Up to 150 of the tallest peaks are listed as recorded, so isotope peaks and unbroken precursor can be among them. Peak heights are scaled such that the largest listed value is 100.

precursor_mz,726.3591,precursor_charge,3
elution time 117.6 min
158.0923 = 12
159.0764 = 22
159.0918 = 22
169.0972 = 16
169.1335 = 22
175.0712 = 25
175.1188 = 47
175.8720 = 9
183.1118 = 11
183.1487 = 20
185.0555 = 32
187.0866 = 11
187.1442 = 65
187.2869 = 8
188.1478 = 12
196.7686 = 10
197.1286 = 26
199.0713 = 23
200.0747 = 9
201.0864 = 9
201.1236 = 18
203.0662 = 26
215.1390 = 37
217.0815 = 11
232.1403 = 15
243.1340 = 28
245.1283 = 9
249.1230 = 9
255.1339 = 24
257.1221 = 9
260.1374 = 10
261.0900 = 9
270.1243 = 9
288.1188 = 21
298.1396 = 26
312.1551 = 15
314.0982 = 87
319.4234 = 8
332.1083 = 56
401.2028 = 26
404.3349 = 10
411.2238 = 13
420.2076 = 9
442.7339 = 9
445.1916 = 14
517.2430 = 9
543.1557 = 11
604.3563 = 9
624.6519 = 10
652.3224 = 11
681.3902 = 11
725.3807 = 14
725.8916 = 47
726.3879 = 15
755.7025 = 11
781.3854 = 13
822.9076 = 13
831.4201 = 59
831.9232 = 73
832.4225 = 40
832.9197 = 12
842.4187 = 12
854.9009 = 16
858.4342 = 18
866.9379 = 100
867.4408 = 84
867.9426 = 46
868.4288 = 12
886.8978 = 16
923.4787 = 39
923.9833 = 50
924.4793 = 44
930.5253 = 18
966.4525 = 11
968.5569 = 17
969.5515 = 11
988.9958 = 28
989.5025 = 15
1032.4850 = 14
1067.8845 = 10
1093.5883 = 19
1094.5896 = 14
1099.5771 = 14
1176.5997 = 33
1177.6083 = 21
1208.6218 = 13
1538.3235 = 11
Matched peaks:
y1-NH3+: 158.0923
imm W: 159.0918
a2+: 175.0712
y1+: 175.1188
b2-H2O+: 185.0555
b2+: 203.0662
y2+: 232.1403
b3-H2O+: 314.0982
b3+: 332.1083
int SELA: 401.2028
b4+: 445.1916
y5+: 652.3224
y13-NH3++: 822.9076
y13++: 831.4201
y13++ 13C: 831.9232
y13++ 13C2: 832.4225
y13++ 13C3: 832.9197
y14++: 866.9379
y14++ 13C: 867.4408
y14++ 13C2: 867.9426
y15++: 923.4787
y15++ 13C: 923.9833
y15++ 13C2: 924.4793
y7+: 966.4525
y9+: 1176.5997
y9+ 13C: 1177.6083
Candidate peptides:
1) DSELASQNRPLWQC(cam)FLGR [confident]
Calculated mass: 2176.0484 Da | Intensity explained: 51% | Bonds covered: 9 of 17 | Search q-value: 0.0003 | Taxon: Dicentrarchus labrax | Residues the ladder does not order: D1-S2, S6-R9, P10-L11, W12-Q13, C14-L16

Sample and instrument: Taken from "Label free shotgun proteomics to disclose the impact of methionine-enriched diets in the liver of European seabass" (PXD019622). The material is from Dicentrarchus labrax. Proteolysis was carried out with trypsin. Tandem mass spectra were obtained on Q Exactive.